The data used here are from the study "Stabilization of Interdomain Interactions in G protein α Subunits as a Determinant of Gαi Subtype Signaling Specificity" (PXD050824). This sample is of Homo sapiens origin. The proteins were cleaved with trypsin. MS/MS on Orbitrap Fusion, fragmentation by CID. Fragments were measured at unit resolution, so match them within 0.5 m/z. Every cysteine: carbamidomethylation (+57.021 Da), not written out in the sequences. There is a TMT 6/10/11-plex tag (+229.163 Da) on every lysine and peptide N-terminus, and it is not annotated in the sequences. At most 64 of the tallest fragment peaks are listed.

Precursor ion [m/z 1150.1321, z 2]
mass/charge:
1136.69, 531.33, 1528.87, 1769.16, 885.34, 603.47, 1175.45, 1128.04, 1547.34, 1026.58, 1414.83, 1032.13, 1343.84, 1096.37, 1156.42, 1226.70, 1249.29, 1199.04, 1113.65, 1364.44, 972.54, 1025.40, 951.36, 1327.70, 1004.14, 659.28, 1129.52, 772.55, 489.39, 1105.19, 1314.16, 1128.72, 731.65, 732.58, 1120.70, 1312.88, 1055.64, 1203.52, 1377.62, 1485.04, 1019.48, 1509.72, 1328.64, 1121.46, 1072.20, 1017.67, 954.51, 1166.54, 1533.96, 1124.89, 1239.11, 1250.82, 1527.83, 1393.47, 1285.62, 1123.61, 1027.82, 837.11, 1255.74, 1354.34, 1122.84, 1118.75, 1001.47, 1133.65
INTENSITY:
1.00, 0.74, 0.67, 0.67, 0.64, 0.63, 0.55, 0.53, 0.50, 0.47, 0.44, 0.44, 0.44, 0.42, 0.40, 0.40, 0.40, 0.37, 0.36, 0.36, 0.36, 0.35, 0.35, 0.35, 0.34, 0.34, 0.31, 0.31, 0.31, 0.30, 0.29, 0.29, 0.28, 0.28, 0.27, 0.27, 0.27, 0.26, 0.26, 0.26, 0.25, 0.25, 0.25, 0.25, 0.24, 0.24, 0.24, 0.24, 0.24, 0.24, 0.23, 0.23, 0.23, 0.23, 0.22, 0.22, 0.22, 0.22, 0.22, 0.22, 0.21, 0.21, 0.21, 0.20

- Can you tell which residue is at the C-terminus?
  Lysine (K)

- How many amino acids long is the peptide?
  A total of 16 residues.

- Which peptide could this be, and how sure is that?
  EGDQLLSTTVFFENIK
Assignment confidence: very high
Competing matches: n/a

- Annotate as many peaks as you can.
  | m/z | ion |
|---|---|
| 489.39 | y2 |
| 603.47 | y3 |
| 1026.58 | y6 |
| 1226.70 | y8 |
| 1327.70 | y9 |
| 1414.83 | y10 |
| 1527.83 | y11 |
| 1769.16 | y13 |
| 531.33 | b3 |
| 659.28 | b4 |
| 772.55 | b5 |
| 972.54 | b7 |
| 954.51 | b7-H2O |
| 1055.64 | b8-H2O |
| 1255.74 | b10-H2O |
| 885.34 | b6 or y13²⁺ |
| 1328.64 | y9 13C |

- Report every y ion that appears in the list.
  y2, y3, y6, y8, y9, y10, y11 and y13.